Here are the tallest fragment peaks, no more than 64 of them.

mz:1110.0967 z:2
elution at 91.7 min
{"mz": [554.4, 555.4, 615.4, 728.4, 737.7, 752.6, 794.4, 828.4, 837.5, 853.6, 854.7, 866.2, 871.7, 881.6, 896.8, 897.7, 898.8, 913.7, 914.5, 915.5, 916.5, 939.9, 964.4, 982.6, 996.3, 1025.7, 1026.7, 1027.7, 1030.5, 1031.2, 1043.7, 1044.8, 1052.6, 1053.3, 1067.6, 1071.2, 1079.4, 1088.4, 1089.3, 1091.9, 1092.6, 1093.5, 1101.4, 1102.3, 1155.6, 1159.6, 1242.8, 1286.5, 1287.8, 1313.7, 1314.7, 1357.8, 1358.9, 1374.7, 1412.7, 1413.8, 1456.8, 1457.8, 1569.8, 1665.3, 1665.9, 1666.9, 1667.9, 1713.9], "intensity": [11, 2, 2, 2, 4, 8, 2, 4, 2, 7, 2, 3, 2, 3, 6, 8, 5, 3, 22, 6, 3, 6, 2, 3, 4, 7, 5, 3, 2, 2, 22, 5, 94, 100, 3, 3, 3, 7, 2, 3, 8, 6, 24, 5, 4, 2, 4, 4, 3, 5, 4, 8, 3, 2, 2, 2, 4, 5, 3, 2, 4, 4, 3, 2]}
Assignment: DLLFGSIVAMEEPTR[Label:13C(6)]PIYR[Label:13C(6)]
Match confidence: confident, 99%
Other candidates: n/a
Mods: a heavy SILAC label on R15 and a heavy SILAC label on R19 | Elemental formula: C88[13C]12H159N25O29S | Mass error: -3.2 ppm | Share of listed intensity explained: 49% | Backbone bonds with an ion: 5 of 18 | Source protein: Chondroitin sulfate proteoglycan 4 (Cspg4, Q8VHY0) | Species: Mus musculus | Neutral mass: 2218.179 Da
What each peak is: y4 = 554.4, y4 M+1 = 555.4, b6-H2O = 615.4, b7-H2O = 728.4, y15^2+ = 866.2, y7-NH3 = 897.7, y7-NH3 M+1 = 898.8, y7 = 914.5, y7 M+1 = 915.5, y8-H2O = 1025.7, y8 = 1043.7, y8 M+1 = 1044.8, y18^2+ = 1052.6, precursor-H2O^2+ = 1101.4, y9-NH3 = 1155.6, b12-H2O = 1287.8, y11-NH3 = 1357.8, y11-NH3 M+1 = 1358.9, y12-NH3 = 1456.8, b15 = 1665.9, b15 M+1 = 1666.9

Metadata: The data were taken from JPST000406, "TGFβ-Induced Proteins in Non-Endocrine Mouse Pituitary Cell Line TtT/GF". The sample comes from Mus musculus. Recorded for this sample: strain: TtT/GF; material: cultured cells; silac mix: vehicle (light) and TGFβ (heavy); fraction: fraction 4. The peptides come from proteins digested with trypsin. The mass spectrometer used for acquisition was LTQ Orbitrap. Fragment masses are of low resolution, good to about 0.5 m/z.